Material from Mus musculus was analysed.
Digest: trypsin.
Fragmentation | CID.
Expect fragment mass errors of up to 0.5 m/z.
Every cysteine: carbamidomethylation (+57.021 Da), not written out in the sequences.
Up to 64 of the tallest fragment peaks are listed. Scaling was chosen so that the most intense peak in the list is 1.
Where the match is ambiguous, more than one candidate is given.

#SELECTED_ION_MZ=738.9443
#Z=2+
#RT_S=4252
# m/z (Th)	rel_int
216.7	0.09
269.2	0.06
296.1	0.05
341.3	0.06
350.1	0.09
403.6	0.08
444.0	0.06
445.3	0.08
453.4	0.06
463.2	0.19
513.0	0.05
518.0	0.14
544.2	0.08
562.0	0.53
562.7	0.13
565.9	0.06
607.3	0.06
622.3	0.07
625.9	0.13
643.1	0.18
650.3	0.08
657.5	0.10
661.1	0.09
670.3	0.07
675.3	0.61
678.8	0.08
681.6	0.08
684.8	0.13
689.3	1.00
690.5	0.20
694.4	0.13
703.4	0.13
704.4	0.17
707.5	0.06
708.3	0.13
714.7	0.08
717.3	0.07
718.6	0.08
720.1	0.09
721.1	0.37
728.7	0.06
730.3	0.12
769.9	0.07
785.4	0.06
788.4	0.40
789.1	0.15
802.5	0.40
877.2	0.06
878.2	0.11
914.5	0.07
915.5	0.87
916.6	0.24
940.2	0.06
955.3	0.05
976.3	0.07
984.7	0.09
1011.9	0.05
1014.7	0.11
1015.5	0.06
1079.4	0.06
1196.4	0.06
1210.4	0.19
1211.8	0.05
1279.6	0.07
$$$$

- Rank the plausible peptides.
  1. DSM[Oxidation]LVLLPVLLNK[Label:13C(6)] | 99%

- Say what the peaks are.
  350.1 (b3) | 445.3 (b4-H2O) | 463.2 (b4) | 544.2 (b5-H2O) | 562.0 (b5) | 675.3 (b6) | 681.6 (y12 2+) | 689.3 (y6) | 690.5 (y6 isotope) | 785.4 (y7-NH3) | 788.4 (b7) | 802.5 (y7) | 915.5 (y8) | 916.6 (y8 isotope) | 984.7 (b9) | 1014.7 (y9) | 1015.5 (y9 isotope) | 1210.4 (b11)